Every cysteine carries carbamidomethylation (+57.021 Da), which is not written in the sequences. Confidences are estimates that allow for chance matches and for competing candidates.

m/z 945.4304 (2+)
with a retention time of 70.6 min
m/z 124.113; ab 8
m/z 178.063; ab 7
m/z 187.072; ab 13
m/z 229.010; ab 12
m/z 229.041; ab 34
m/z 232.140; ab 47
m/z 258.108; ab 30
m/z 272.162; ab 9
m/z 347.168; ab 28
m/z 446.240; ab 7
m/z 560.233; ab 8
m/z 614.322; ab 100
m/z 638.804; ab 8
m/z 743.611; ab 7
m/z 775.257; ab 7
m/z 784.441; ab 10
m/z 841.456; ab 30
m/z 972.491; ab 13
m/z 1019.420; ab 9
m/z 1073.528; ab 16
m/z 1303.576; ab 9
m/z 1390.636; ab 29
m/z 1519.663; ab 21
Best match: GEAIESDDTMGGIPAVN(deam)GR, very strong
Modifications: deamidation on N17
Molecular formula: C76H124N22O32S
Mass error: -0.5 ppm
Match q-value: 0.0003
Source protein: Phosphatidylinositol 4-phosphate 5-kinase type-1 gamma (PIP5K1C, O60331)
Position in protein: 368-386
Measured neutral mass: 1888.846 Da
Residues the ladder does not order: G1-E2, G12-I13, P14-A15, G18-R19
Peak annotations:
m/z 187.072: b2
m/z 232.140: y2
m/z 258.108: b3
m/z 347.168: y3
m/z 446.240: y4
m/z 614.322: y6
m/z 784.441: y8
m/z 841.456: y9
m/z 972.491: y10
m/z 1073.528: y11
m/z 1303.576: y13
m/z 1390.636: y14
m/z 1519.663: y15

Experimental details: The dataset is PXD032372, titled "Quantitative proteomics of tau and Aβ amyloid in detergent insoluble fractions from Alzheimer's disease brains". The biological material was derived from Homo sapiens. Sample details: material: frontal cortex; clinical group: Alzheimer's disease. Digestion was done with trypsin. Note that the data were acquired on Orbitrap Eclipse with HCD fragmentation.